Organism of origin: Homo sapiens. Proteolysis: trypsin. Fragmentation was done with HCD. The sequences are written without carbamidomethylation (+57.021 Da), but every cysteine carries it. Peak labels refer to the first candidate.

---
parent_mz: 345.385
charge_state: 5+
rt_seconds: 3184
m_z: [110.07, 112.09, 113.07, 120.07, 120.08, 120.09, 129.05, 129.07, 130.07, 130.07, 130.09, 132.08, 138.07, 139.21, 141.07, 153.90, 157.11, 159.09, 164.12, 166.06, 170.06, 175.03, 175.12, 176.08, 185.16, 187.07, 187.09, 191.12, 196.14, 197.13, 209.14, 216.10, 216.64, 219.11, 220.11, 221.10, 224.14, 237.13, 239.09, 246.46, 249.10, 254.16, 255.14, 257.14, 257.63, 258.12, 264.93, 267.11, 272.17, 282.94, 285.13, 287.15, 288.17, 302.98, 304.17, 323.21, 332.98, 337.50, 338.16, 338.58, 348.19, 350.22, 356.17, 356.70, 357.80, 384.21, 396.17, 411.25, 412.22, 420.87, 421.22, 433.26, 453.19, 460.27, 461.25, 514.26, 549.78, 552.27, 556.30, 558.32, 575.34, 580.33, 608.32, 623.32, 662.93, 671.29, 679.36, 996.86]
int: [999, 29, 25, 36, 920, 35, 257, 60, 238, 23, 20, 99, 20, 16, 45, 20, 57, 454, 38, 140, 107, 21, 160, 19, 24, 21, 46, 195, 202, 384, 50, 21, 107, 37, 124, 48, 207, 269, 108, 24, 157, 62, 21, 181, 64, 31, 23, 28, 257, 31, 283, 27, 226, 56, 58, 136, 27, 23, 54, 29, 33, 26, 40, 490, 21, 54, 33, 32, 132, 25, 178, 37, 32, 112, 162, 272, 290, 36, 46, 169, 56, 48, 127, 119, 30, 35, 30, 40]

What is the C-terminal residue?
Arginine (R).

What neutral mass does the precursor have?
With 1.00728 as the proton mass, (m/z − 1.00728) × 5 = 1721.889 Da.

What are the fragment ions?
- y1 +R, 175.12
- y2 +P, 272.17
- y4 +FR, 575.34
- y4²⁺, 288.17
- y5²⁺ +H, 356.70
- y6²⁺ +E, 421.22
- y7²⁺ +W, 514.26
- y8²⁺ +A, 549.78
- y9²⁺ +F, 623.32
- y1-H2O, 157.11
- y2-H2O, 254.16
- y2-NH3, 255.14
- y3-NH3, 411.25
- y4-NH3, 558.32
- y5-NH3²⁺, 348.19
- y6-H2O²⁺, 412.22
- b2-H2O, 224.14
- b3-H2O, 323.21
- b4-H2O, 460.27
- b4-NH3, 461.25
- b5-NH3, 608.32
- b5-H2O²⁺, 304.17
- b6-NH3, 679.36
- internal FA-CO, 191.12
- internal VH-CO, 209.14
- internal FA, 219.11
- internal VH, 237.13
- internal EH-H2O, 249.10
- internal HF-CO, 257.14
- internal AW, 258.12
- internal EH, 267.11
- internal HF, 285.13
- internal LVH, 350.22
- internal HFA, 356.17
- internal VHF, 384.21
- internal WEH, 453.19
- imm H, 110.07
- imm R-NH3, 112.09
- imm F, 120.08
- imm W, 159.09

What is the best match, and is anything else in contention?
QLVHFAWEHFRPR
Estimated confidence: firm, 99%

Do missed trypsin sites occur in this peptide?
None present.

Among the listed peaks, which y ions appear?
y1, y2, y4, y5, y6, y7, y8 and y9.

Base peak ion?
What appears at m/z 110.07 is imm H, namely the immonium ion of histidine.

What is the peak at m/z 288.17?
mz=288.17; ion=y4²⁺; description=the last 4 residues (FRPR), charge 2+